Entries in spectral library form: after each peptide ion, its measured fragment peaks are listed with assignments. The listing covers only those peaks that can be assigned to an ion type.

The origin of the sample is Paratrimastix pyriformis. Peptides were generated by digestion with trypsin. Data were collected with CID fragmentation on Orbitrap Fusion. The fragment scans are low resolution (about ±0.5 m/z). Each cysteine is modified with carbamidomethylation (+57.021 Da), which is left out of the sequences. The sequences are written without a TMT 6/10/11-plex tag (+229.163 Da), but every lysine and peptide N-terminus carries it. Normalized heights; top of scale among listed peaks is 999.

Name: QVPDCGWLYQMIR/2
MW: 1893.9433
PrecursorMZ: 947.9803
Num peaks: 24
330.3 320 a1
358.2 890 b1
359.2 227 b1 isotope
429.3 267 a2
457.3 983 b2
458.2 240 b2 isotope
547.3 58 y4
669.3 805 b4
670.3 364 b4 isotope
710.3 122 y5
711.2 64 y5 isotope
823.5 76 y6
939.8 408 precursor-NH3(2+)
1009.6 45 y7
1066.5 86 y8
1072.6 145 b7
1185.7 188 b8
1226.7 766 y9
1341.7 73 y10
1348.7 69 b9
1438.7 999 y11
1476.7 50 b10
1537.8 154 y12
1720.8 46 b12
P(correct): 99%

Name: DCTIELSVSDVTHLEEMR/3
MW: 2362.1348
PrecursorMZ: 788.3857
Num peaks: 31
306.3 335 y2
564.2 478 y4
606.2 160 b3
608.9 314 y10(2+)
618.0 172 b9(2+)
658.3 206 y11(2+)
677.4 509 y5
701.5 107 b4-H2O
702.1 131 y12(2+)
719.4 454 b4
758.3 145 y13(2+)
775.4 116 b12(2+)
814.4 493 y6
848.5 777 b5
900.6 317 b14(2+)
915.5 902 y7
961.5 316 b6
964.9 236 b15(2+)
1014.5 198 y8
1029.6 999 b16(2+)
1048.7 306 b7
1095.2 157 b17(2+)
1129.6 415 y9
1130.6 149 y9 isotope
1147.7 111 b8
1216.7 675 y10
1217.6 151 y10 isotope
1349.7 192 b10
1402.8 170 y12
1448.9 140 b11
1549.9 98 b12
P(correct): 99%

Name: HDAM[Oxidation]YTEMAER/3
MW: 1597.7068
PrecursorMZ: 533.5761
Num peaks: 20
175.3 126 y1
350.8 518 b4(2+)
367.2 219 b1
375.2 87 y3
432.3 186 b5(2+)
482.3 98 b2
483.1 234 b6(2+)
506.4 411 y4
507.5 105 y4 isotope
527.8 999 precursor-H2O(3+)
547.5 221 b7(2+)
553.3 173 b3
617.0 692 y10(2+)
635.2 403 y5
700.3 116 b4
713.0 333 b10(2+)
736.3 159 y6
737.4 93 y6 isotope
899.5 115 y7
900.5 85 y7 isotope
P(correct): 99%